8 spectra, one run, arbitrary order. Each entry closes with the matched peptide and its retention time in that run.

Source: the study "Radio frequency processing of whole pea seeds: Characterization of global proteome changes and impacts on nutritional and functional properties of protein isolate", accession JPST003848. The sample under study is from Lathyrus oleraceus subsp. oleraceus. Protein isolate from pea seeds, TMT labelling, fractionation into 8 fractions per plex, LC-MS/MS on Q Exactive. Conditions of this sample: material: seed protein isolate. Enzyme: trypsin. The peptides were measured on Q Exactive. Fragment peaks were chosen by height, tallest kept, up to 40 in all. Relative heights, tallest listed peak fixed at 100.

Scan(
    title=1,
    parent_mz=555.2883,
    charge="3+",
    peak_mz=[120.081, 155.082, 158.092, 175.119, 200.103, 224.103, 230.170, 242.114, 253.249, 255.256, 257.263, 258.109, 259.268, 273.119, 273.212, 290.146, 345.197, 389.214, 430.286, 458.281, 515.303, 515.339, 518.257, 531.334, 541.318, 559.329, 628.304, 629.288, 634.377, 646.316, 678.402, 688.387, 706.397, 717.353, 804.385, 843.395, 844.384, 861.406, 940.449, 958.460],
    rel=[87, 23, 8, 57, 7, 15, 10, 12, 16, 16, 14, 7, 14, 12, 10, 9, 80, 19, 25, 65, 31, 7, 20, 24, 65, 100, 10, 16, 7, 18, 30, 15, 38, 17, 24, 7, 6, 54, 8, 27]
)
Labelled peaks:
b3	559.329
F immonium	120.081
b1	345.197
b2	458.281
b3-H2O	541.318
y1	175.119
y8	861.406
b4	706.397
a4	678.402
y9	958.460
a2	430.286
a3	531.334
y7	804.385
int PG	155.082
y4	518.257
y3	389.214
y5	646.316
y6	717.353
y5-NH3	629.288
int PGS-H2O	224.103
b4-H2O	688.387
int PGS	242.114
y2-NH3	273.119
intact tag	230.170
y5-H2O	628.304
y2	290.146
y1-NH3	158.092
y9-H2O	940.449
int QE	258.109
y8-H2O	843.395
int AQ	200.103
y8-NH3	844.384
Putative peptide: [TMT6plex]-DLTFPGSAQEVDR
Reliability: 0.99
tR = 51.6 min

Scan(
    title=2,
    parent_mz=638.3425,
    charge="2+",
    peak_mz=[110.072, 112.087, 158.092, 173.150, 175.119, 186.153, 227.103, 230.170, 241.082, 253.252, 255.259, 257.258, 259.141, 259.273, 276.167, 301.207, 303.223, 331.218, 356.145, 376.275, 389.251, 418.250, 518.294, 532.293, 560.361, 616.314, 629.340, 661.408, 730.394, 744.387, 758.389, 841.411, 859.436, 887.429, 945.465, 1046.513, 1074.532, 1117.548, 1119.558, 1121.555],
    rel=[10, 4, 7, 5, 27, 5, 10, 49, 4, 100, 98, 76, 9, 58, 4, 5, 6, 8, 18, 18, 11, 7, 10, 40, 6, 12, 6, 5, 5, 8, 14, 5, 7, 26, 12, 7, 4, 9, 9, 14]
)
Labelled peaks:
intact tag	230.170
b3	532.293
y1	175.119
b6	887.429
int PEE	356.145
b5	758.389
y8	945.465
y3	389.251
y4	518.294
y2-NH3	259.141
b1	331.218
y6	744.387
y1-NH3	158.092
b2	418.250
a6	859.436
a1	303.223
b4	629.340
a5	730.394
y7-NH3	841.411
y2	276.167
R-NH3 immonium	112.087
Putative peptide: [TMT6plex]-TSNPEEITR
Reliability: 0.99
tR = 26.4 min

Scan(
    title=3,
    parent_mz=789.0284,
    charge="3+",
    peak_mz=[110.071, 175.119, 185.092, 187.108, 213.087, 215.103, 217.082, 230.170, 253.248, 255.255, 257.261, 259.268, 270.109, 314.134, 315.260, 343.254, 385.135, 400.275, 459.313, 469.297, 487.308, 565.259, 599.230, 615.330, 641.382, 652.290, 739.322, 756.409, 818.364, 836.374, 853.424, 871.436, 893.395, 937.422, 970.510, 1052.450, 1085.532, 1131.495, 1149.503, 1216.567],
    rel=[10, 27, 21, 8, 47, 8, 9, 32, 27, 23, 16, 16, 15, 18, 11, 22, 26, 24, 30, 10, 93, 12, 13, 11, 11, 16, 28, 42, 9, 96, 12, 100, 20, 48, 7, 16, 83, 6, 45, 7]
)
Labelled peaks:
b7	871.436
y8	836.374
b3	487.308
b9	1085.532
y9	937.422
int PD	213.087
y11	1149.503
b6	756.409
intact tag	230.170
a3	459.313
y7	739.322
y1	175.119
int PGDD	385.135
b2	400.275
b1	343.254
int SP	185.092
int PDT	314.134
y6	652.290
y10	1052.450
int PGD	270.109
int PGDDVD	599.230
b7-H2O	853.424
y5	565.259
b5	641.382
a1	315.260
b3-H2O	469.297
int DT	217.082
y8-H2O	818.364
int DV-CO	187.108
int DV	215.103
b10	1216.567
b8	970.510
y11-H2O	1131.495
Putative peptide: [TMT6plex]-LGSPGDDVDMPDTPSSSSSER
Reliability: 0.99
tR = 48.6 min

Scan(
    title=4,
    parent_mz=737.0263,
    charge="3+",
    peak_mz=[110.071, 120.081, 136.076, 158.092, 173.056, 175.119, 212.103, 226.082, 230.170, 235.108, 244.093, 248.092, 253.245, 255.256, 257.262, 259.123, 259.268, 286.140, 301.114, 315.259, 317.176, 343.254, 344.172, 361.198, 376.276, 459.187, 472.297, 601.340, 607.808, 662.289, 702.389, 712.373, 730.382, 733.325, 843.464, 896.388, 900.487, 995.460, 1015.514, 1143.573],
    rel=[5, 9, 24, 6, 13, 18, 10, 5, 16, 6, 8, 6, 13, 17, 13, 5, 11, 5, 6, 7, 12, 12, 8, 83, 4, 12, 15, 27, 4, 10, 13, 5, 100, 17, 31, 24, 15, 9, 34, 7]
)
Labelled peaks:
b4	730.382
y2	361.198
b7	1015.514
b5	843.464
b3	601.340
Y immonium	136.076
y7	896.388
y1	175.119
y6	733.325
intact tag	230.170
b6	900.487
b2	472.297
int GD	173.056
a4	702.389
b1	343.254
y5	662.289
y8	995.460
y2-NH3	344.172
int DQ	244.093
b8	1143.573
a1	315.259
int YA	235.108
int GDQ	301.114
y1-NH3	158.092
int LGD	286.140
b4-H2O	712.373
Putative peptide: [TMT6plex]-IEEELGDQAVYAGEDWR
Reliability: 0.99
tR = 65.0 min

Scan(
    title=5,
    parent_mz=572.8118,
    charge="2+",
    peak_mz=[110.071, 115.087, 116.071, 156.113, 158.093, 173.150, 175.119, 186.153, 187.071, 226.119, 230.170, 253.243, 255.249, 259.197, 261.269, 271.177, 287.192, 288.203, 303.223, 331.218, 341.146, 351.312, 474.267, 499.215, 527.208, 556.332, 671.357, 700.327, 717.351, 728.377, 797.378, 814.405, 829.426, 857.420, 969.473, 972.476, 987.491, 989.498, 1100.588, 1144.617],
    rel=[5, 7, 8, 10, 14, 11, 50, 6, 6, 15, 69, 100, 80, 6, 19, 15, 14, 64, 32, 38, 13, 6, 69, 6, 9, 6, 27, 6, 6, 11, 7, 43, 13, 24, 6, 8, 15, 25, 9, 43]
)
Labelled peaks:
y4	474.267
intact tag	230.170
y2	288.203
y1	175.119
y7	814.405
parent	1144.617
b1	331.218
a1	303.223
b4	671.357
b6	857.420
int PQ	226.119
y2-NH3	271.177
y1-NH3	158.093
int PQD	341.146
a6	829.426
b5	728.377
int PQDGE	527.208
y7-NH3	797.378
b3	556.332
y6	717.351
int GE	187.071
y6-NH3	700.327
Putative peptide: [TMT6plex]-TPQDGELR
Reliability: 0.99
tR = 24.8 min

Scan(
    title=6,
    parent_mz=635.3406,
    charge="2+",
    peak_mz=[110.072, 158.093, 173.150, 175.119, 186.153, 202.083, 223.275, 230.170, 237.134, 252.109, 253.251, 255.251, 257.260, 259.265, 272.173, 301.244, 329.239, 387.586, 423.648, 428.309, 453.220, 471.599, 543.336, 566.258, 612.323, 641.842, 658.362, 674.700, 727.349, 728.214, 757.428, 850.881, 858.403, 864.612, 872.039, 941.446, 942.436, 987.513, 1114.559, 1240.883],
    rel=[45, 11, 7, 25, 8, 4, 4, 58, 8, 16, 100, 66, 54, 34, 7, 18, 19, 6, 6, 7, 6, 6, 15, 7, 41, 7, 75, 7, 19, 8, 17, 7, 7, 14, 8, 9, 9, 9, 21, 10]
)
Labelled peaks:
b4	658.362
intact tag	230.170
H immonium	110.072
y5	612.323
y1	175.119
b1	329.239
y6	727.349
a1	301.244
b5	757.428
b3	543.336
y1-NH3	158.093
y8	941.446
b2	428.309
Putative peptide: [TMT6plex]-VVDDVHNSR
Reliability: 0.99
tR = 17.7 min

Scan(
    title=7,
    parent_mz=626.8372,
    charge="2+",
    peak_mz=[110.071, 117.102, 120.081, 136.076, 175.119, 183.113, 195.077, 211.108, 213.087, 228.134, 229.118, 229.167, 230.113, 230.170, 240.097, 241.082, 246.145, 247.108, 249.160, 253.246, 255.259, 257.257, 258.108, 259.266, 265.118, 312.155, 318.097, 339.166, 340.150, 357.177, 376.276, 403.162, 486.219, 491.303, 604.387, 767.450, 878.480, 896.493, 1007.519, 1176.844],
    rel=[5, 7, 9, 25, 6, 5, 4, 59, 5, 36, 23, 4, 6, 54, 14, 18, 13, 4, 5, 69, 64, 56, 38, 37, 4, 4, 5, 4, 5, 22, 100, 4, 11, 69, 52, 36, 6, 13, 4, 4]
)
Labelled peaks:
y1	376.276
y2	491.303
b2-H2O	211.108
intact tag	230.170
y3	604.387
int QE	258.108
int VQ	228.134
y4	767.450
Y immonium	136.076
b2	229.118
b3	357.177
int QE-H2O	240.097
y5	896.493
b4	486.219
y5-H2O	878.480
int QE-CO	230.113
b3-NH3	340.150
b3-H2O	339.166
y6-NH3	1007.519
Putative peptide: [Acetyl]-SVQEYLDK[TMT6plex]
Reliability: 0.99
tR = 58.7 min

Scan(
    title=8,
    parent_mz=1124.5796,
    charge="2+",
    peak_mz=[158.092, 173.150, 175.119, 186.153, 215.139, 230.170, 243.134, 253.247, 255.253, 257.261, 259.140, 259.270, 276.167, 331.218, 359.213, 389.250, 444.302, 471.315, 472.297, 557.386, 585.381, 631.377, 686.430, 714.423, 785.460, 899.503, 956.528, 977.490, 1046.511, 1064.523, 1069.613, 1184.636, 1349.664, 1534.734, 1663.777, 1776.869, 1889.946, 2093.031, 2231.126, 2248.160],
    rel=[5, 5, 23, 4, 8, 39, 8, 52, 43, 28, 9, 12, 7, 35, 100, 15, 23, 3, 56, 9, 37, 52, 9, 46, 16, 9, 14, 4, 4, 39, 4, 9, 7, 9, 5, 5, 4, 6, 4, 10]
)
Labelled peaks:
b1	359.213
b2	472.297
y5	631.377
b4	714.423
y10	1064.523
intact tag	230.170
b3	585.381
a1	331.218
y1	175.119
a2	444.302
b5	785.460
y3	389.250
b7	956.528
parent	2248.160
a4	686.430
b9	1184.636
y2-NH3	259.140
a3	557.386
y15	1534.734
b6	899.503
int LE	243.134
int IT	215.139
y13	1349.664
y2	276.167
y1-NH3	158.092
y17	1776.869
y16	1663.777
y9	977.490
y18	1889.946
y10-H2O	1046.511
b8	1069.613
Putative peptide: [TMT6plex]-EILEANGLDSSGSDLEITR
Reliability: 0.99
tR = 63.8 min